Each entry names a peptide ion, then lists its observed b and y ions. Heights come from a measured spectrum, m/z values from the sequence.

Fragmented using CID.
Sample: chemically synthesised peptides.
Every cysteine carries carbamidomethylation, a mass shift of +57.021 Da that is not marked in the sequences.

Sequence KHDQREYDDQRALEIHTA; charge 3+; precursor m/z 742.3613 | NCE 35
221.126 0.01 (y4^2+)
255.127 0.01 (b4^2+)
266.161 0.01 (b2)
328.162 0.03 (y3)
333.178 0.01 (b5^2+)
381.188 0.07 (b3)
397.699 0.01 (b6^2+)
441.246 0.05 (y4)
455.759 0.01 (y8^2+)
479.230 0.01 (b7^2+)
509.247 0.01 (b4)
519.788 0.33 (y9^2+)
536.744 0.05 (b8^2+)
570.288 0.02 (y5)
577.302 0.17 (y10^2+)
594.257 0.06 (b9^2+)
658.287 0.04 (b10^2+)
665.348 0.02 (b5)
683.372 0.04 (y6)
716.347 0.06 (y12^2+)
736.337 0.11 (b11^2+)
754.409 0.02 (y7)
771.856 0.01 (b12^2+)
794.390 0.03 (b6)
828.398 0.09 (b13^2+)
858.919 0.01 (y14^2+)
892.919 1.00 (b14^2+)
910.510 0.01 (y8)
922.948 0.15 (y15^2+)
949.461 0.83 (b15^2+)
957.454 0.01 (b7)
980.461 0.06 (y16^2+)
1017.991 0.34 (b16^2+)
1038.569 0.03 (y9)
1048.991 0.07 (y17^2+)
1068.515 0.01 (b17^2+)
1072.481 0.26 (b8)
1153.596 0.02 (y10)
1187.508 0.53 (b9)
1268.623 0.01 (y11)
1315.566 0.01 (b10)
1560.729 0.01 (y13)

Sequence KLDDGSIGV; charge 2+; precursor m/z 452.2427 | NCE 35
175.108 0.42 (y2)
242.186 0.02 (b2)
265.134 0.01 (b5^2+)
288.192 0.10 (y3)
357.213 0.05 (b3)
365.193 0.01 (b7^2+)
375.224 0.02 (y4)
393.703 0.18 (b8^2+)
432.245 0.03 (y5)
472.240 0.04 (b4)
529.262 0.02 (b5)
547.272 0.04 (y6)
616.294 0.17 (b6)
662.299 0.05 (y7)
729.378 1.00 (b7)
775.383 0.01 (y8)
786.399 0.40 (b8)

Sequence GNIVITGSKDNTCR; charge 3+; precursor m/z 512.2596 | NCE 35
172.072 0.07 (b2)
175.119 0.01 (y1)
218.602 0.01 (y3^2+)
275.624 0.01 (y4^2+)
285.156 0.14 (b3)
333.137 0.01 (y5^2+)
335.150 0.01 (y2)
384.224 0.12 (b4)
397.185 0.02 (y6^2+)
435.756 0.02 (b9^2+)
436.197 0.02 (y3)
440.701 0.02 (y7^2+)
469.211 0.16 (y8^2+)
493.269 0.05 (b10^2+)
497.308 0.09 (b5)
519.735 0.17 (y9^2+)
550.240 0.04 (y4)
550.291 0.04 (b11^2+)
576.277 0.78 (y10^2+)
598.356 0.06 (b6)
600.815 0.01 (b12^2+)
625.812 1.00 (y11^2+)
655.377 0.01 (b7)
665.267 0.04 (y5)
680.830 0.01 (b13^2+)
682.354 0.29 (y12^2+)
739.375 0.01 (y13^2+)
742.409 0.01 (b8)
793.362 0.01 (y6)
870.504 0.01 (b9)
880.394 0.01 (y7)
937.416 0.01 (y8)
985.531 0.01 (b10)